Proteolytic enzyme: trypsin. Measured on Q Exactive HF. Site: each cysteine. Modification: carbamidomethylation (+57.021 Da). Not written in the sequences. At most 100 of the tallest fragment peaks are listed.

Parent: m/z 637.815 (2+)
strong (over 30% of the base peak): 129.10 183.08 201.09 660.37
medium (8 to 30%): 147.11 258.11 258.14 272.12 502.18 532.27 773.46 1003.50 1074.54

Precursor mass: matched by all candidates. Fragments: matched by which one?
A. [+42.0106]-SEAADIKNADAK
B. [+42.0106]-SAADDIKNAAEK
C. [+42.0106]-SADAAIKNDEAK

Choice B ([+42.0106]-SAADDIKNAAEK).

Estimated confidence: firm, 99%
Peak annotations: 183.08 is b2-18, 201.09 is b2, 129.10 is y1-18, 660.37 is y6, 1003.50 is y9, 773.46 is y7, 272.12 is b3, 147.11 is y1, 532.27 is y5, 258.11 is internal-AAD, 1074.54 is y10, 502.18 is b5, 258.14 is y2-18